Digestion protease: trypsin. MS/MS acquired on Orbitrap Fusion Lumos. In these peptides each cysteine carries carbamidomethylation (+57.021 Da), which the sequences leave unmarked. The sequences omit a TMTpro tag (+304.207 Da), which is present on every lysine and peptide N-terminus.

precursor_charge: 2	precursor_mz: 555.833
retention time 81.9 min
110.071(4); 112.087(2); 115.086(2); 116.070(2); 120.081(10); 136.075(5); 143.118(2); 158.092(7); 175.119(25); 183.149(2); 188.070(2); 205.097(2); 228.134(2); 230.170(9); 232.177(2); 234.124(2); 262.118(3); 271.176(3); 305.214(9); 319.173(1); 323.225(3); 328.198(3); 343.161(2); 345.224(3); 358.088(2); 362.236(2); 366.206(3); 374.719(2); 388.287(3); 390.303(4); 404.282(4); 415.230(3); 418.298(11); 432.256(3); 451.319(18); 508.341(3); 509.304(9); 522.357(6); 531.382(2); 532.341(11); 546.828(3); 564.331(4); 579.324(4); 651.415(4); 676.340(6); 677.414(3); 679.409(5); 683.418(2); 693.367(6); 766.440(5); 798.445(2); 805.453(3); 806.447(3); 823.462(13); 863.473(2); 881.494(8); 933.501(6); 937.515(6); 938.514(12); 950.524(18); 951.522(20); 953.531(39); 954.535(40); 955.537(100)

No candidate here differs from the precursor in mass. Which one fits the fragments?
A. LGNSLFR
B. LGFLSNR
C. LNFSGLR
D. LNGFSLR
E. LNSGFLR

LNFSGLR (C).

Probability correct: 0.99
Assignments:
- Imm-R-NH3, 112.09
- Imm-F, 120.08
- y1-NH3, 158.09
- y1, 175.12
- y2-NH3, 271.18
- whole tag, 305.21
- y3-NH3, 328.20
- y3, 345.22
- a1, 390.30
- y4-NH3, 415.23
- b1, 418.30
- y4, 432.26
- b2, 532.34
- prec-H2O++, 546.83
- y5, 579.32
- a3, 651.42
- y6-NH3, 676.34
- b3, 679.41
- y6, 693.37
- b4, 766.44
- b5-H2O, 805.45
- b5, 823.46